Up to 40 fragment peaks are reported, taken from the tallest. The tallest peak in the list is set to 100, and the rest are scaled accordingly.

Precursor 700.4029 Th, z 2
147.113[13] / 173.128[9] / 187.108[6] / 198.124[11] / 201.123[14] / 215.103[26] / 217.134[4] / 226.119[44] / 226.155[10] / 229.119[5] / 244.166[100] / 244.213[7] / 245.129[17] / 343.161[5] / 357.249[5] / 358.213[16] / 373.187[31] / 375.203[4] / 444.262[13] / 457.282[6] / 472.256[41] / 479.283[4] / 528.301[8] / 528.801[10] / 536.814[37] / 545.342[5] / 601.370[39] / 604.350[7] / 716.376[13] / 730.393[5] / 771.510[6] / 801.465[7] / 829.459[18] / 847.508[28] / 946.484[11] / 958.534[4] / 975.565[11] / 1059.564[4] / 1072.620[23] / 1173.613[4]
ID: VDIPQFVPFIPK (confidence 99%)
Modifications: none
Monoisotopic mass: 1398.7911 Da
Explained intensity: 83%
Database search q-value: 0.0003
From protein: HEAT repeat domain containing protein (EHI_151640, C4LSK5)
Annotation: 244.17: y2, 226.12: int(PQ), 472.26: int(PQFV), 601.37: y5, 536.81: y9++, 373.19: int(PQF), 847.51: y7, 215.10: b2, 1072.62: y9, 245.13: int(PF), 358.21: int(PFI), 201.12: int(DI-CO), 716.38: int(PQFVPF), 147.11: y1, 975.57: y8, 198.12: int(PQ-CO), 226.16: y2-H2O, 528.80: y9-NH3++ isotope, 528.30: y9-NH3++, 457.28: int(VPFI), 187.11: a2, 357.25: y3, 229.12: int(DI), 217.13: int(PF-CO), 958.53: y8-NH3, 375.20: int(QFV)

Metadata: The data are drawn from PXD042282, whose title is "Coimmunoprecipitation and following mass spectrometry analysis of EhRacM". Organism: Entamoeba histolytica HM-1:IMSS. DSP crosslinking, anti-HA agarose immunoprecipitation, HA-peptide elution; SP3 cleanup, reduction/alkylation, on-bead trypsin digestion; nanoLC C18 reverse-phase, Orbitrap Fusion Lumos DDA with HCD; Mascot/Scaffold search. The sample: strain: HM-1:IMSS; material: trophozoites; genotype: HA-EhRacM overexpression; treatment: DSP crosslinking; medium: BIS medium; extract: anti-HA co-immunoprecipitation eluate. The protease used was trypsin. Instrument of acquisition: Orbitrap Fusion Lumos.